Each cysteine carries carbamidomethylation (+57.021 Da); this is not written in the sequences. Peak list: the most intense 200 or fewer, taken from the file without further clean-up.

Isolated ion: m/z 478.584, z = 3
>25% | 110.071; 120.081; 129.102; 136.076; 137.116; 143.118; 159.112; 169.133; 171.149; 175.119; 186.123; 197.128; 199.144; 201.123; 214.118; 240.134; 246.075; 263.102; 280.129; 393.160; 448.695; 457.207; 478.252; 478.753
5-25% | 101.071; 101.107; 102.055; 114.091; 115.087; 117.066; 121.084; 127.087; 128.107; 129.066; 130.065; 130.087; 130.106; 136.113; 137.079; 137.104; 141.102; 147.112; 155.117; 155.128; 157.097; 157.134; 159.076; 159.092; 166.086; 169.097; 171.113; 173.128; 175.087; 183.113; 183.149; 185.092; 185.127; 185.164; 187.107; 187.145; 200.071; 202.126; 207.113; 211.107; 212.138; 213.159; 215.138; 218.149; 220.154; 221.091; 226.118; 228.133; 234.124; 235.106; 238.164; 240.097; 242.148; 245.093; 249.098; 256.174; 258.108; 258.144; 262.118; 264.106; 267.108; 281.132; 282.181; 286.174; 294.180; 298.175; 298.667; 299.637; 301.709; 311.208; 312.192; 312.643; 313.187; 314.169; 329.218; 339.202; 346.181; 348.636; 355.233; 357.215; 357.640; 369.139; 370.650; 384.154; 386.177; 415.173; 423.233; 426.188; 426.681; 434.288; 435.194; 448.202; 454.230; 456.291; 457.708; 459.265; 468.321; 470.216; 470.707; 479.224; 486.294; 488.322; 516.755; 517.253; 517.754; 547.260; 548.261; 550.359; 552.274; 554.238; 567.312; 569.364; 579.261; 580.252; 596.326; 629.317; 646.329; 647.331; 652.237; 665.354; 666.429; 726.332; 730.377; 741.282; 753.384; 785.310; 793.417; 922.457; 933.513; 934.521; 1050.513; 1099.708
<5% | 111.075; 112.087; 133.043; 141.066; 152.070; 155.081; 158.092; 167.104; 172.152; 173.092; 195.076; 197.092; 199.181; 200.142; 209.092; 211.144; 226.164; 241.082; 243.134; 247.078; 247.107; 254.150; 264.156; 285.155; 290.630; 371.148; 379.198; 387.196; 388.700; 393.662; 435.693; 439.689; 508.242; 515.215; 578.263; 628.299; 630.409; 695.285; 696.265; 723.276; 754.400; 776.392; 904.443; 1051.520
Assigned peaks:
immonium Q	101.071
immonium E	102.055
immonium H	110.071
immonium H 13C	111.075
a2+	143.118
b2+	171.113
y1+	185.127
b3+	285.155
y2+	286.174
y6-NH3++	388.700
y3+	423.233
y8-H2O++	516.755
y8-H2O++ 13C	517.253
y8-H2O++ 13C2	517.754
y4+	552.274
y5+	665.354
y6-NH3+	776.392
y6+	793.417
y7-H2O+	904.443
y7+	922.457
y8+	1050.513
y8+ 13C	1051.520
Sequence: GLNVQEQLEHTR[Label:13C(6)15N(4)]
Estimated probability: 90%
Alternatives: none found
Modified residues: a heavy SILAC label on R12 | Cleavages seen: 10 of 11 | Protein: Chromodomain-helicase-DNA-binding protein 2 (CHD2, O14647) | Species: Homo sapiens | Precursor neutral mass: 1432.730 Da | Residues whose order the peaks leave open: G1-L2

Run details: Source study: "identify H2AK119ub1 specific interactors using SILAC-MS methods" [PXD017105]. Sample: Homo sapiens. Conditions of this sample: strain: HEK293T; material: nuclear extract pull-down; extract: mononucleosome pull-down, in-gel digest; bait: H2AK119ub1 mononucleosome and unmodified H2A mononucleosome mixed. Peptides were produced with trypsin as the protease. Which instrument and fragmentation? Q Exactive and HCD.